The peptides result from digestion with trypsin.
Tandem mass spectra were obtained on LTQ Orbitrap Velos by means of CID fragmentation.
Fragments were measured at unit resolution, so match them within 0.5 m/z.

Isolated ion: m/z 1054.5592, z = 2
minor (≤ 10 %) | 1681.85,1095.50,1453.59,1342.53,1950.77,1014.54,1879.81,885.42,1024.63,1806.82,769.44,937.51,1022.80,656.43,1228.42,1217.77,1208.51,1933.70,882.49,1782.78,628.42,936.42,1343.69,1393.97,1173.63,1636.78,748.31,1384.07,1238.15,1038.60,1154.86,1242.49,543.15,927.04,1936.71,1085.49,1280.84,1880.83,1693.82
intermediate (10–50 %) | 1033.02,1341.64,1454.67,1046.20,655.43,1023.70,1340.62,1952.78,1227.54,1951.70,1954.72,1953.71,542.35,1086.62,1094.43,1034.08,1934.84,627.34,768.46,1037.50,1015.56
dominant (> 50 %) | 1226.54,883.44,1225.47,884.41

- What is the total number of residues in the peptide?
  It has 18 residues.

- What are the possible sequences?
  (+229.16)-PTGGIIDMASSTFQGIQR [high, 99%]

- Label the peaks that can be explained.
  y6 (748.31), y8 (936.42), y9 (1023.70), y10 (1094.43), y11 (1225.47), y12 (1340.62), y13 (1453.59), b4 (542.35), b5 (655.43), b6 (768.46), b7 (883.44), b8 (1014.54), b9 (1085.49), y11-NH3 (1208.51), y17-H2O++ (882.49), a5 (627.34), b4 13C (543.15), b5 13C (656.43), b7 13C (884.41), y9 13C (1024.63), y10 13C (1095.50)

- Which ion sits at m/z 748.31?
  The identity of the m/z 748.31 peak is y6: the last 6 residues (FQGIQR), charge 1+.

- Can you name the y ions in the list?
  y6, y8, y9, y10, y11, y12 and y13.

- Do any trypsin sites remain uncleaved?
  Missed sites: 0.